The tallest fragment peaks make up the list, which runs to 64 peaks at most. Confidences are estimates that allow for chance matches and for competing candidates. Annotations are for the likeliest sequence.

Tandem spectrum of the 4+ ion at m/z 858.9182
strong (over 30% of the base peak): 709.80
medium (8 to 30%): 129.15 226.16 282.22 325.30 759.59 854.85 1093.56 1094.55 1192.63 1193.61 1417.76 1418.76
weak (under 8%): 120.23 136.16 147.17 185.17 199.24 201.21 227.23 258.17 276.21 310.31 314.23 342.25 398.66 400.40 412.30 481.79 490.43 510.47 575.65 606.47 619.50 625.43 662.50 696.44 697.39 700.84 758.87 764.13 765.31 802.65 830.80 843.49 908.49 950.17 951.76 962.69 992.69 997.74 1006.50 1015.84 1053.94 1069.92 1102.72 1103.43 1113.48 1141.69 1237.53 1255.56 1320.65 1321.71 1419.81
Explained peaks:
y9: 1093.56
y9 isotope: 1094.55
y1-H2O: 129.15
a2: 199.24
immonium F: 120.23
y17++: 951.76
y1: 147.17
immonium Y: 136.16
y2: 276.21
y7++: 400.40
y6: 662.50
b6-NH3: 696.44
y2-H2O: 258.17
y11: 1237.53
y8++: 481.79
y4: 490.43
b11: 1255.56
a3: 314.23
b3: 342.25
Proposed peptide: LLDENKDSLINFKEFVTGMSGMYHGDLTEK isolated at M+1
Posterior probability: 0.85
Other contenders: none in contention
Chemical formula: C151H235N37O50S2
Monoisotopic mass: 3430.6425 Da
Source protein: TBC1 domain family member 9B (TBC1D9B, Q66K14)
Taxon: Homo sapiens

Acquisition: The sample is from Homo sapiens. Experimental condition: strain: HEK; material: cell lysate; extract: GFP-Trap immunoprecipitation, on-bead trypsin/LysC digest; time: 2 days after transfection. Protease for the digest: trypsin. Which instrument and fragmentation? Orbitrap Fusion and HCD. Fragment masses are of low resolution, good to about 0.5 m/z.